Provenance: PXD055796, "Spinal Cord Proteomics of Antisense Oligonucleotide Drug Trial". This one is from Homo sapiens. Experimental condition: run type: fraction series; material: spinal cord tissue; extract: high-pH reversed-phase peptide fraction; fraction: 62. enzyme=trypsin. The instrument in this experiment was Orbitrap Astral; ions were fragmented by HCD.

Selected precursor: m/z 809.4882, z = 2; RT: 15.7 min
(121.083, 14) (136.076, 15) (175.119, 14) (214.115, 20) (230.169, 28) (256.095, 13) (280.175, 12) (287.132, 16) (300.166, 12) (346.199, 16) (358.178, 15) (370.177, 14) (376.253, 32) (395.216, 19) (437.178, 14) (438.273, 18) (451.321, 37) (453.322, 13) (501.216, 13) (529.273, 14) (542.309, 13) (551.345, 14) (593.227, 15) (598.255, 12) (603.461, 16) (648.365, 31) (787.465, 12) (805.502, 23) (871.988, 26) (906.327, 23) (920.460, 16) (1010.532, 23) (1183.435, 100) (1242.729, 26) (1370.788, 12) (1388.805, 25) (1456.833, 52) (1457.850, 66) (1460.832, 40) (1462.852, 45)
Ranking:
1) (+304.21)-AILC(+57.02)LLLGGVER (confidence 60%)
2) (+304.21)-AAAAARVVLSSAAR (confidence 10%)
More than one sequence is compatible with the scan.
Ion assignments (first sequence): 376.253 b1; 1242.729 y11; 287.132 y2-NH3; 175.119 y1